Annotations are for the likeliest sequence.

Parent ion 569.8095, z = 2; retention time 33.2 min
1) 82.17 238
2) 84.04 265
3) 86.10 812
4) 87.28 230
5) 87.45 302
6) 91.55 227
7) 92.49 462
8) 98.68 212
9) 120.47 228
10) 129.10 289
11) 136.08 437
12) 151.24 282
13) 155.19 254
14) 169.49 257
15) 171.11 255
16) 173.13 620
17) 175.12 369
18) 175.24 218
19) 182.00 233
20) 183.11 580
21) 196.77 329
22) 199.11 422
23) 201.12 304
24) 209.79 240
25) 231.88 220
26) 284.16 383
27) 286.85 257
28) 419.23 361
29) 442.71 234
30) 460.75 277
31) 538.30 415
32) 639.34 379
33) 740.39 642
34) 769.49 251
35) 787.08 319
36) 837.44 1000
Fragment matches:
ion	m/z
y1 +R	175.12
y4 +TVY	538.30
y5 +T	639.34
y6 +T	740.39
y7 +P	837.44
y7^2	419.23
b2 +VT	201.12
y8-18^2	460.75
b2-18	183.11
b3-18	284.16
a2	173.13
TP-28 internal	171.11
TP internal	199.11
imm. Y	136.08
Peptide call: VTTPTTTVYR
Conf.: near certain
Modifications: none | Elemental formula: C50H83N13O17 | Bonds covered: 6 of 9 | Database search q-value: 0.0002 | Observed mass: 1137.604 Da | Stretches of unproven order: V1-T2, T7-Y9

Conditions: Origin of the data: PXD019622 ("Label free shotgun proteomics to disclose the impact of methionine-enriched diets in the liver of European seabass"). Species of origin: Dicentrarchus labrax. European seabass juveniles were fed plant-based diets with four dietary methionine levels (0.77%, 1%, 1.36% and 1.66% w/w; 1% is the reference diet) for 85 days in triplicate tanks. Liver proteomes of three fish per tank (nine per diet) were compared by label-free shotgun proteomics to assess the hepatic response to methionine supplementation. Sample conditions: material: liver; time: 85 days of feeding. Digestion enzyme: trypsin. Data were collected on Q Exactive.